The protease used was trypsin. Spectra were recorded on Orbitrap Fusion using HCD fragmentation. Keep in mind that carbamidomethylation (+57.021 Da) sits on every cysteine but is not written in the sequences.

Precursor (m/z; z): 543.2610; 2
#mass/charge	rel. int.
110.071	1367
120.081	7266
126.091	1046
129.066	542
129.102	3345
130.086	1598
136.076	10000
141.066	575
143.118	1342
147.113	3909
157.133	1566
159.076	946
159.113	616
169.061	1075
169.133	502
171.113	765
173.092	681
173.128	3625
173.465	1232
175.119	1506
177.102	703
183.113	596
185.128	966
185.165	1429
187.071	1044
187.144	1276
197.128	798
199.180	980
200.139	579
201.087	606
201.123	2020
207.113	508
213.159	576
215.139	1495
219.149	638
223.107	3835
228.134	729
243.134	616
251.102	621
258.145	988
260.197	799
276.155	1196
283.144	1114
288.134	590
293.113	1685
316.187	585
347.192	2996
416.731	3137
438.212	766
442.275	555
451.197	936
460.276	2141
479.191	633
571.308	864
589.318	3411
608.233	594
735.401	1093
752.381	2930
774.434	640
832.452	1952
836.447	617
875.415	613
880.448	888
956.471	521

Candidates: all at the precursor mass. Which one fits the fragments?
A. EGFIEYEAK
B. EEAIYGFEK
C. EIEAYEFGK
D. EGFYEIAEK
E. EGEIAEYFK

Answer: D (EGFYEIAEK). Ion types: b and y; matched: 5 for A, 3 for B, 3 for C, 8 for D and 3 for E.

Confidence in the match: firm
Peak labels: 120.08: F immonium, 129.10: y1-H2O, 130.09: y1-NH3, 136.08: Y immonium, 147.11: y1, 157.13: int IA-CO, 159.08: a2, 169.06: b2-H2O, 173.09: int AE-CO, 185.13: int IA, 187.07: b2, 201.09: int AE, 215.14: int EI-CO, 243.13: int EI, 258.15: y2-H2O, 276.16: y2, 293.11: int YE, 347.19: y3, 460.28: y4, 479.19: b4-H2O, 571.31: y5-H2O, 589.32: y5, 608.23: b5-H2O, 752.38: y6, 956.47: y8